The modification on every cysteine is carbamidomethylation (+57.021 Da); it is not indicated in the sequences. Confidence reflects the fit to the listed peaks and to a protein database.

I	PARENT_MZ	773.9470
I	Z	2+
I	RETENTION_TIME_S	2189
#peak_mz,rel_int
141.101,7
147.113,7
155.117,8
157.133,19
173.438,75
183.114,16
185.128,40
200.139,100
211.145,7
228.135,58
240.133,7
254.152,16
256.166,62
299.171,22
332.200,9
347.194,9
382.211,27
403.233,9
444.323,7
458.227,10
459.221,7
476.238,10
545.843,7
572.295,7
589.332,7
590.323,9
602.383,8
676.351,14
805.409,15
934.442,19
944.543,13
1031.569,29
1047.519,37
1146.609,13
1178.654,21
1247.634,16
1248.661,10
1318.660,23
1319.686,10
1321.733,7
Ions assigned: 147.113: y1 | 444.323: y4 | 602.383: y6 | 944.543: y10 | 1031.569: y11 | 1178.654: y12 | 185.128: b2 | 256.166: b3 | 157.133: a2 | 228.135: internal GGL | 332.200: internal ALF
Hits:
- ALALFSGGLDSALAIK | 0.99
PTMs: none
Formula: C71H119N17O21
Precursor mass error: +1.8 ppm
Intensity explained: 34%
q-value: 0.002
Protein's organism: Fusobacterium nucleatum
Order taken from the database: A1-L2, G7-D10, S11-A12, L13-I15

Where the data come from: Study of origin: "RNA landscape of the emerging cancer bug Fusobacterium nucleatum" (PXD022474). Organism(s): Fusobacterium nucleatum subsp. nucleatum ATCC 23726. Experimental condition: strain: ATCC 23726. Proteins were cut into peptides with trypsin. Acquisition details: instrument Orbitrap Fusion, fragmentation HCD.